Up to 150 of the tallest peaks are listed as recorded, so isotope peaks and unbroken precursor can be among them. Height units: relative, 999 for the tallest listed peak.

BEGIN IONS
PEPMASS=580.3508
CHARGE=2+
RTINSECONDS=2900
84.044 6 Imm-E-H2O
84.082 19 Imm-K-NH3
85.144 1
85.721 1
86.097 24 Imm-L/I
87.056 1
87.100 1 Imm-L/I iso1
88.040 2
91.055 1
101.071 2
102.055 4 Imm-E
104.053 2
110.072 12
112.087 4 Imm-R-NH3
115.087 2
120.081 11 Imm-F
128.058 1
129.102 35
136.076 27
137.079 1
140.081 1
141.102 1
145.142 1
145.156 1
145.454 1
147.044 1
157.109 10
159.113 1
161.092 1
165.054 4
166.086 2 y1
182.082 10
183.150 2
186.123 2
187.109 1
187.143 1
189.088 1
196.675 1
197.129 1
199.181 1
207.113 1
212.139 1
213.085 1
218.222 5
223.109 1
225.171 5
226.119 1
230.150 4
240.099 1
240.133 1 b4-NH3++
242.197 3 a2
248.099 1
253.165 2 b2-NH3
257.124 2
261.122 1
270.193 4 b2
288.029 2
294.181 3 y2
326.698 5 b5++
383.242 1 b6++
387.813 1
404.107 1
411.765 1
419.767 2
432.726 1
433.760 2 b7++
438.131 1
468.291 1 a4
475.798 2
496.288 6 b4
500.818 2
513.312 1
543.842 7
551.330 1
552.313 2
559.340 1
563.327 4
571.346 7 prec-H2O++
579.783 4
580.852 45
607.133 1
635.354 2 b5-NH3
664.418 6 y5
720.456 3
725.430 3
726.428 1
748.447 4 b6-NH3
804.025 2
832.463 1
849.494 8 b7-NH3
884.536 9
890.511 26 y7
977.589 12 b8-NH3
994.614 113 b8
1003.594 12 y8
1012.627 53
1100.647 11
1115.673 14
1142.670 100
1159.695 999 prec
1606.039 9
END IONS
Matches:
1) RLPERITKF (80%)
2) RLPERLTKF (10%)

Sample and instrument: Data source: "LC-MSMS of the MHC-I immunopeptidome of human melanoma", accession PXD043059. Sample: Homo sapiens. Data were acquired on peptides that had not been treated with a protease. Recorded on orbitrap.